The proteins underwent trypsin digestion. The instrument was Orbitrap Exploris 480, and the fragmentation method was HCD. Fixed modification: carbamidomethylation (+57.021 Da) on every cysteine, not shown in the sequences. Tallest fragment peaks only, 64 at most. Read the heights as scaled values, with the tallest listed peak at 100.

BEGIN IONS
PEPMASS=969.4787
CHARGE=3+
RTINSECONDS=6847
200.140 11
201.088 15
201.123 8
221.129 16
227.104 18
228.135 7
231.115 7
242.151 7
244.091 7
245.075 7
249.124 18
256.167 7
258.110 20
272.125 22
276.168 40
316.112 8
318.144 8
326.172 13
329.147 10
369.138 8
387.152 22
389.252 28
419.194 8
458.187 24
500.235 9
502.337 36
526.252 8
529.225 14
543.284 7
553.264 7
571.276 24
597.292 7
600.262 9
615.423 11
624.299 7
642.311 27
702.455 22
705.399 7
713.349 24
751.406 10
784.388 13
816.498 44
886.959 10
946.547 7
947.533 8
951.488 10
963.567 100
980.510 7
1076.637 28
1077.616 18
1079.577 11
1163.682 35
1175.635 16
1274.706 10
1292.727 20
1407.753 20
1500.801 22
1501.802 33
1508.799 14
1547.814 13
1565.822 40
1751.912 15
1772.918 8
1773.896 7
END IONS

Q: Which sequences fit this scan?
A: ADAEALAAAGEGQWGTDESIFNSILITR (confidence 0.99)

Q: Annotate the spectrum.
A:
- y8, 963.567
- y7, 816.498
- y14, 1565.822
- y2, 276.168
- y4, 502.337
- y10, 1163.682
- y3, 389.252
- b7, 642.311
- b8, 713.349
- b6, 571.276
- b5, 458.187
- b4, 387.152
- y6, 702.455
- internal-AEA, 272.125
- b3, 258.110
- y11, 1292.727
- y12, 1407.753
- y15, 1751.912
- internal-AE, 201.088
- y13, 1508.799
- b9, 784.388
- y14-H2O, 1547.814
- y5, 615.423
- internal-AAGE, 329.147
- y11-H2O, 1274.706
- internal-SI, 201.123
- b4-H2O, 369.138
- b6-H2O, 553.264
- internal-DE, 245.075
- y8-NH3, 946.547
- internal-ALA, 256.167
- b7-H2O, 624.299

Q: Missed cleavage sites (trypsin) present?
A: The peptide contains none.

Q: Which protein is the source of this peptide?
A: Annexin (692381, Q9NL61), residues 180 to 207 (not unique: other genes encoding it, 1).

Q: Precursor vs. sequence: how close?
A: Computed m/z 969.4771, giving +1.7 ppm error.